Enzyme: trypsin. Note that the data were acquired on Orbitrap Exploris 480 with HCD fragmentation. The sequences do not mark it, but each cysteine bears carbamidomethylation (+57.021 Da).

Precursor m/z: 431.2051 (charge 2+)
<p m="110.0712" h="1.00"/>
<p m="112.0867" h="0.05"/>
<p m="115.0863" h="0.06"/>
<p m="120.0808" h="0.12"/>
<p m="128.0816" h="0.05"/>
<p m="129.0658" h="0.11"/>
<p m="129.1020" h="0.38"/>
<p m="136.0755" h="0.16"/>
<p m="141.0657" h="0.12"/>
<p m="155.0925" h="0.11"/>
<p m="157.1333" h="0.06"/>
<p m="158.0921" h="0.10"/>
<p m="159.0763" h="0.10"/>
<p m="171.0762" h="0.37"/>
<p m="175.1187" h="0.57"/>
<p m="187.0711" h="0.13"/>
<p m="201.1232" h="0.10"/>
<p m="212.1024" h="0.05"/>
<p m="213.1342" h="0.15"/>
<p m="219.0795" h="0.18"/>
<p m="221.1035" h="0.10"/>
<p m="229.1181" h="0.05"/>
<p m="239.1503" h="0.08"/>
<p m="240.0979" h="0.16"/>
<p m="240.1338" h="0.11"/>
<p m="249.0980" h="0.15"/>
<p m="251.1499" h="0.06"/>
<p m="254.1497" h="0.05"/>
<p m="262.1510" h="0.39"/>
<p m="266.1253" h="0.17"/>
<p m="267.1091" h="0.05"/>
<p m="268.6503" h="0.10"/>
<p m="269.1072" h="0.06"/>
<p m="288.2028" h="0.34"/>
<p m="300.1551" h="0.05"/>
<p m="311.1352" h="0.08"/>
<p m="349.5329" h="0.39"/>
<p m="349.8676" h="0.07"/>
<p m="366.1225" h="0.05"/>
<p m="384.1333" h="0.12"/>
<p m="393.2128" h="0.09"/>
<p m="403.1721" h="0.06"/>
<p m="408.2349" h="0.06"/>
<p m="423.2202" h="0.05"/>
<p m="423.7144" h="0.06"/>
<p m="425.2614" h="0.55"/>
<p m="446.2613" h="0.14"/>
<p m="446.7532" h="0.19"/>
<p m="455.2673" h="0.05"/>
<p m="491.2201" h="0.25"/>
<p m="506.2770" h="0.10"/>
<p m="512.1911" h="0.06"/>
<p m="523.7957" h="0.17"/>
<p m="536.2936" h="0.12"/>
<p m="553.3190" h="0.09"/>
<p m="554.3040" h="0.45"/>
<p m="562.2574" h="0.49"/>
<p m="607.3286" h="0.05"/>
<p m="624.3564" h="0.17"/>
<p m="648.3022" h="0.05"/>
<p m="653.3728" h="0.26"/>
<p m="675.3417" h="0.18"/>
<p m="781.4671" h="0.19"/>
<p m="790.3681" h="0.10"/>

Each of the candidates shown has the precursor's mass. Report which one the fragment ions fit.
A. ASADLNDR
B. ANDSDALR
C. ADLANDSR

Select C (ADLANDSR).

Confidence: near certain, 99%
Interpreted peaks: y(1) at 175.1187, y(2) at 262.1510, y(4) at 491.2201, y(5) at 562.2574, y(6) at 675.3417, y(7) at 790.3681, b(2) at 187.0711, b(3) at 300.1551, y(1)-17 at 158.0921, a(2) at 159.0763, imm(R-17) at 112.0867